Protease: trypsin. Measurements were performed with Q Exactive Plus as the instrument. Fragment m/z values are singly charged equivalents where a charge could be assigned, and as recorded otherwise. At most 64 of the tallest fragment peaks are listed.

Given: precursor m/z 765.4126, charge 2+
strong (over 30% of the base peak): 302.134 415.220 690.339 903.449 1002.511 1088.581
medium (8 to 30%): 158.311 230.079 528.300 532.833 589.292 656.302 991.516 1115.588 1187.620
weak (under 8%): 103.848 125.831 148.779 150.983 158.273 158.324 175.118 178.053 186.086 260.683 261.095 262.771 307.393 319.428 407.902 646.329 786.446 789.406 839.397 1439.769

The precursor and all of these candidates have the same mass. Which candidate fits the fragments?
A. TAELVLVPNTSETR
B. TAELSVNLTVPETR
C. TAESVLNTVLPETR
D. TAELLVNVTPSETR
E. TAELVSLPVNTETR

D - TAELLVNVTPSETR.

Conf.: 99%
Ion assignments: 175.118 y1, 302.134 b3, 415.220 b4, 528.300 b5, 589.292 y5, 690.339 y6, 789.406 y7, 903.449 y8, 1002.511 y9